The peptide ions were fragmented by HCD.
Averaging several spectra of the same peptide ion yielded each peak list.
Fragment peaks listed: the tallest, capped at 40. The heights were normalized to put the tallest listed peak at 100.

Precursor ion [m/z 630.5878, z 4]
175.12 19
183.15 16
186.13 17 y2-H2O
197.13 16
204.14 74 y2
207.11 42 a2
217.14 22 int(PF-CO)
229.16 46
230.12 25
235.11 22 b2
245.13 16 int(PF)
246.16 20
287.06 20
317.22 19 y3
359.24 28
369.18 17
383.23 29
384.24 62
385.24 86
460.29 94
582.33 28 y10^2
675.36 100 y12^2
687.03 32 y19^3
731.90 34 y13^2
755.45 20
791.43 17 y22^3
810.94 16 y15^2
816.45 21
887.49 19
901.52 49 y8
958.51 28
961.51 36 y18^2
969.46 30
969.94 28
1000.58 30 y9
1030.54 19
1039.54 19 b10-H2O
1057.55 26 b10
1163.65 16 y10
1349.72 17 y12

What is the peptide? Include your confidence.
FSIIHGPFSALGEYVAERDLIGK
Certainty: high

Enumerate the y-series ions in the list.
y2, y3, y8, y9, y10, y12, y13, y15, y18, y19 and y22.

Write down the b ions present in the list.
b2 and b10.

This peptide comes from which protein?
Ribosomal RNA small subunit methyltransferase H (rsmH, P60390), residues 72 to 94.